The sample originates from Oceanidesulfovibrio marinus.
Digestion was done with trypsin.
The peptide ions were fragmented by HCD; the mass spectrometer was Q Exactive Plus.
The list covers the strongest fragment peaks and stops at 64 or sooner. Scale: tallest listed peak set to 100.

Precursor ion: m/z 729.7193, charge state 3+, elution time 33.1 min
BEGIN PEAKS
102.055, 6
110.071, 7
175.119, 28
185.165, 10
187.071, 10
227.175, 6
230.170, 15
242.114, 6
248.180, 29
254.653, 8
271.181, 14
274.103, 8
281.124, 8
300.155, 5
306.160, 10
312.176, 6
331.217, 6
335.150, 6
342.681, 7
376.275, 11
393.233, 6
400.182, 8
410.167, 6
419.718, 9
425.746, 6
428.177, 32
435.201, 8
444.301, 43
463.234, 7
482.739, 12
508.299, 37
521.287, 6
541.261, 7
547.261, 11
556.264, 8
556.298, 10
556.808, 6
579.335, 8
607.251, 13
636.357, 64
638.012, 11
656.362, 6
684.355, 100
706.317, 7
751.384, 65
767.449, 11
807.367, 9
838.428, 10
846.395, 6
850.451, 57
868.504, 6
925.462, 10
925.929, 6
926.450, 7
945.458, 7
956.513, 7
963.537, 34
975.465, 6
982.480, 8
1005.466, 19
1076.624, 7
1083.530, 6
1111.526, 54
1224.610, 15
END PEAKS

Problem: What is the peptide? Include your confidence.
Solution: {"(tmt)-YYQPGSGEILVDGAPVHR": "confident"}

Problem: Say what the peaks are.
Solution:
684.355: b3
751.384: y7
636.357: y6
850.451: y8
1111.526: b8
508.299: y4
963.537: y9
428.177: internal PGSGE
175.119: y1
230.170: tag ion
1224.610: b9
187.071: internal GE
838.428: b5
925.462: b6
556.298: b2
254.653: y4++
579.335: y5
274.103: internal SGE
982.480: b7
541.261: internal PGSGEI
110.071: immonium H
1076.624: y10
242.114: internal PGS
102.055: immonium E
656.362: a3
312.176: y2
393.233: b1
1083.530: a8
227.175: internal IL
300.155: internal GEI

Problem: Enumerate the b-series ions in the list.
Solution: b1, b2, b3, b5, b6, b7, b8 and b9.

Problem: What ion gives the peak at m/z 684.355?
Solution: m/z 684.355 = b3; the first 3 residues (YYQ), charge 1+.

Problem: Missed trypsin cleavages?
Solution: Missed sites: 0.